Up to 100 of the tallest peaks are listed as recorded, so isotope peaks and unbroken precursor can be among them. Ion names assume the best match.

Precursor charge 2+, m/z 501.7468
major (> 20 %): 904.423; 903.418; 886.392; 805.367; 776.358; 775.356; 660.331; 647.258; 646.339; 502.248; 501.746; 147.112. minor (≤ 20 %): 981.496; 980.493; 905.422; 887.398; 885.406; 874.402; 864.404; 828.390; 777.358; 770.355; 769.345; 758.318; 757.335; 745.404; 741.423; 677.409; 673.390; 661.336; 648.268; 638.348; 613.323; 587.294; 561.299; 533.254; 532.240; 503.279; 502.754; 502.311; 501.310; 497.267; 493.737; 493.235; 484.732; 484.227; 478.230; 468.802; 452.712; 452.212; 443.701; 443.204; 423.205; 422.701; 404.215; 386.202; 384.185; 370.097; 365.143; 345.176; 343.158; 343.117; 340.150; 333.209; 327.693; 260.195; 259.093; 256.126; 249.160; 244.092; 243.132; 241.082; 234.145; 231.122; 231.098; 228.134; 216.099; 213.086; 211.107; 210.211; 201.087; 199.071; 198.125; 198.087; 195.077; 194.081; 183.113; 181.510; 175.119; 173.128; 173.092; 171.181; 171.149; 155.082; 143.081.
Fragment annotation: nothing assigned
Leading candidate: none found
Observed mass: 1001.479 Da

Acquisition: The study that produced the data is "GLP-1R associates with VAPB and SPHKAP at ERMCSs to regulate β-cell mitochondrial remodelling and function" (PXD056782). This one is from Rattus norvegicus. The sample: material: beta cell line (insulinoma cells); extract: anti-FLAG co-immunoprecipitate, on-bead tryptic digest. The proteins had been digested by trypsin. Acquired on Q Exactive with HCD.